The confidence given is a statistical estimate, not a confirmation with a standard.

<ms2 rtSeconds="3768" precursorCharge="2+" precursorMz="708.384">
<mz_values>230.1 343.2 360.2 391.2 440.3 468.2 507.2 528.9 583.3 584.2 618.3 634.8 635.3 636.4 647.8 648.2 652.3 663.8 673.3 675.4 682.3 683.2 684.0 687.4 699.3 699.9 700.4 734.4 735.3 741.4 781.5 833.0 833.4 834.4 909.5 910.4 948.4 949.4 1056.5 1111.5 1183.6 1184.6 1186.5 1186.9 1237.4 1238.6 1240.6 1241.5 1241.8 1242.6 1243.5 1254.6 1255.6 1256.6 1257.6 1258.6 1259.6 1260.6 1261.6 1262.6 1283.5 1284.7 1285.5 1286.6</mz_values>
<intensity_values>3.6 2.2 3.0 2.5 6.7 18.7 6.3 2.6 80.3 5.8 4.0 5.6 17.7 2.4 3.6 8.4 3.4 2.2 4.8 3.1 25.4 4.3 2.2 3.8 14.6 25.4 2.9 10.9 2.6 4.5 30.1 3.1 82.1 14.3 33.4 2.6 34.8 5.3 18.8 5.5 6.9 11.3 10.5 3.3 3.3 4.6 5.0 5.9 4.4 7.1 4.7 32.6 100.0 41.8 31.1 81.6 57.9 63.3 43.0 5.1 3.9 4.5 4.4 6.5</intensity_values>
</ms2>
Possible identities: {"[+304.2071]-YDVVQFQGR": 0.99}
PTMs: a TMTpro tag on the N-terminus
Formula: C58[13C]7H99N15[15N]2O18
Source protein: Lipid II isoglutaminyl synthase (glutamine-hydrolyzing) subunit MurT (murT, A0A291Q1J9)
Position in protein: 290-298
Order taken from the database: none
Assigned peaks: 360.2 y(3), 507.2 y(4), 635.3 y(5), 734.4 y(6), 833.4 y(7), 948.4 y(8), 468.2 b(1), 583.3 b(2), 682.3 b(3), 781.5 b(4), 909.5 b(5), 1056.5 b(6), 1184.6 b(7), 1241.5 b(8), 343.2 y(3)-NH3, 618.3 y(5)-NH3, 440.3 a(1), 699.3 parent-H2O 2+, 584.2 b(2) M+1, 636.4 y(5) M+1, 683.2 b(3) M+1, 735.3 y(6) M+1, 834.4 y(7) M+1, 910.4 b(5) M+1, 949.4 y(8) M+1

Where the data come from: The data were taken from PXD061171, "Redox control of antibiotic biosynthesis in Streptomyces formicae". Origin (species): Streptomyces formicae. Conditions of this sample: material: whole-cell biomass; medium: SFM agar; time: 5 days growth. Digested with trypsin. Acquisition details: instrument Orbitrap Eclipse, fragmentation CID. Fragment tolerance: 0.5 m/z.